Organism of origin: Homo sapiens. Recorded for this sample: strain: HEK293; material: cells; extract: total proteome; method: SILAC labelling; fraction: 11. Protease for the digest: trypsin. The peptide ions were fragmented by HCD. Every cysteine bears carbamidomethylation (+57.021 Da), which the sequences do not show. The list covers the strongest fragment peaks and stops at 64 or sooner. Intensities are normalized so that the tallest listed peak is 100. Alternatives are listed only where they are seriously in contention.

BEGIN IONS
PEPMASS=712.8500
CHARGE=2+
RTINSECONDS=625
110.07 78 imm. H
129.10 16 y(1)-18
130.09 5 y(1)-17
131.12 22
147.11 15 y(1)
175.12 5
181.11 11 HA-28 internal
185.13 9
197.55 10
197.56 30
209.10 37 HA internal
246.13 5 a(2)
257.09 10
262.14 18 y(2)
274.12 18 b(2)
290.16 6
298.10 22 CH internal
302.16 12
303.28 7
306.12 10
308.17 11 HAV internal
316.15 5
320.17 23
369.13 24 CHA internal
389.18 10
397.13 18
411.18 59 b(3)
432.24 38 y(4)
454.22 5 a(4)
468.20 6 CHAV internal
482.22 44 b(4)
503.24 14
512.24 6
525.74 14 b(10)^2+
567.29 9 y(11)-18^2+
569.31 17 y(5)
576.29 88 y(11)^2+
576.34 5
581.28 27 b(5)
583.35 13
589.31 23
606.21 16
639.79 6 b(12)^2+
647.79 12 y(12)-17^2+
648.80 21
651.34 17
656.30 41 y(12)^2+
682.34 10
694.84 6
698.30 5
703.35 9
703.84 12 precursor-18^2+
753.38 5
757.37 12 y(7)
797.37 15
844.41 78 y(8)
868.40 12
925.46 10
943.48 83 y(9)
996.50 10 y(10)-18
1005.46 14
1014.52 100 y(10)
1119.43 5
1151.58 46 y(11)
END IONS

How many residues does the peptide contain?
Peptide length = 13 residues.

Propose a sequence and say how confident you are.
ICHAVSTSHGLDK
P(correct): 0.99
Could also be: none

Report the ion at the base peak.
The peak at m/z 1014.52 is the ion y(10), which here means the last 10 residues (AVSTSHGLDK), charge 1+.

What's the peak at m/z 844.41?
mz=844.41; ion=y(8); description=the last 8 residues (STSHGLDK), charge 1+